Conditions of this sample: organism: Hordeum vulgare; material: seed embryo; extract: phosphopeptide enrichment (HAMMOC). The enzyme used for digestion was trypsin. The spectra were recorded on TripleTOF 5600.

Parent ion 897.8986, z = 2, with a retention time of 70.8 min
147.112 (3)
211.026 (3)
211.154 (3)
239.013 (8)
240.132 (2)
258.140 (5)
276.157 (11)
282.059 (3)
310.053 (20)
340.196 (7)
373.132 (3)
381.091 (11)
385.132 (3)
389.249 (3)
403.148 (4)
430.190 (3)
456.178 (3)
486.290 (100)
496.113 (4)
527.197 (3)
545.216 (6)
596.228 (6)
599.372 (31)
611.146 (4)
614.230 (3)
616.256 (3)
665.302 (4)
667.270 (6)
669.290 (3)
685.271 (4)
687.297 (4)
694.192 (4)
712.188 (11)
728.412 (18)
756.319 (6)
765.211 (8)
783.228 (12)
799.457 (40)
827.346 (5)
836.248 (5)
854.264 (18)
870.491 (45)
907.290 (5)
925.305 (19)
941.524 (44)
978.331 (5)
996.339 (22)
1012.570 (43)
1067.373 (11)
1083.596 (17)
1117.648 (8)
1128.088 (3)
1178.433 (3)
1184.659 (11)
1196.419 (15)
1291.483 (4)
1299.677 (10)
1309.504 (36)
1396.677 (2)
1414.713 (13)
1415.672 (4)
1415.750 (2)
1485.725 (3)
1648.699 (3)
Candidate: IEDEES[+79.9663]AAAAEAAKPGR
Estimated probability: 0.90
Close rivals: none
Mods: phosphorylation on S6
Chemical formula: C70H116N21O32P
Monoisotopic mass: 1793.7833 Da
Mass error: -0.4 ppm
Cleavages seen: 7 of 16
Observed mass: 1793.783 Da
Order taken from the database: I1-E5, A12-R17
Assigned peaks:
y6: 599.372
b5: 616.256
b6-H3PO4: 685.271
y7: 728.412
b7-H3PO4: 756.319
y8: 799.457
b8-H3PO4: 827.346
y9: 870.491
b8-H2O: 907.290
b8: 925.305
y10: 941.524
b9-H2O: 978.331
b9: 996.339
y11: 1012.570
b10: 1067.373
b11-H2O: 1178.433
b11: 1196.419